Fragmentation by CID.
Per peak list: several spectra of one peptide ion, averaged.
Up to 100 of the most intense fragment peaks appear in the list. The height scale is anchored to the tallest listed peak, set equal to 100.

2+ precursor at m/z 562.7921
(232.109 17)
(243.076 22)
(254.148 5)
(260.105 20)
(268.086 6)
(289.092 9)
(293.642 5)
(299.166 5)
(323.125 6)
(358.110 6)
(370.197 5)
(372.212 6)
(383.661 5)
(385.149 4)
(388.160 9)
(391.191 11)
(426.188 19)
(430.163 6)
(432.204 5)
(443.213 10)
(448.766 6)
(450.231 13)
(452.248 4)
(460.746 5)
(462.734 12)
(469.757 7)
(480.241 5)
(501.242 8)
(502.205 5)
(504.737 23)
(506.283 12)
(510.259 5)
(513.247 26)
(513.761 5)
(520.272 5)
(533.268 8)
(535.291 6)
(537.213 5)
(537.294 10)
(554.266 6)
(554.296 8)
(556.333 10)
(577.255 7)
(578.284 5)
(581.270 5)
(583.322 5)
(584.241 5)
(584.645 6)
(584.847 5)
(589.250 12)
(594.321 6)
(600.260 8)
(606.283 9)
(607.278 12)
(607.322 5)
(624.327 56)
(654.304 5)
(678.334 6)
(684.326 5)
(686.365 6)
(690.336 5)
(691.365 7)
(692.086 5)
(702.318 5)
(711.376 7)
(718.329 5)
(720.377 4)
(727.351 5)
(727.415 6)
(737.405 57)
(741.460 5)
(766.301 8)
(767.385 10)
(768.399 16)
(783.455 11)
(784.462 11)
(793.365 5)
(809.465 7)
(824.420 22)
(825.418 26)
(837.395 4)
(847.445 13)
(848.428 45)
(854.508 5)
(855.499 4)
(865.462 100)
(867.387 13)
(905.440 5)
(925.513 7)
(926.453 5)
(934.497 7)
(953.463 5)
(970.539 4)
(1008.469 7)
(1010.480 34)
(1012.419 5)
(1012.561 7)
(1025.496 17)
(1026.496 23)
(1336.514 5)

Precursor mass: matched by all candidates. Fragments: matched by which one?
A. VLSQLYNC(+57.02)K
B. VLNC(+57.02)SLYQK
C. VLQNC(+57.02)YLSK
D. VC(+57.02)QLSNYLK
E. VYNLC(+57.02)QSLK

Chosen: D (VC(+57.02)QLSNYLK). Totals of matched b and y ions: 4 for A, 2 for B, 2 for C, 10 for D and 2 for E.

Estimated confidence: 0.99
Fragment ions: {"537.294": "y4", "624.327": "y5", "737.405": "y6", "865.462": "y7", "1025.496": "y8", "513.247": "y8^2+", "260.105": "b2", "388.160": "b3", "501.242": "b4", "702.318": "b6", "520.272": "y4-NH3", "720.377": "y6-NH3", "847.445": "y7-H2O", "848.428": "y7-NH3", "1008.469": "y8-NH3", "504.737": "y8-NH3^2+", "232.109": "a2", "554.266": "parent-NH3^2+", "289.092": "internal C(+57.02)Q", "391.191": "internal NYL", "443.213": "internal QLSN"}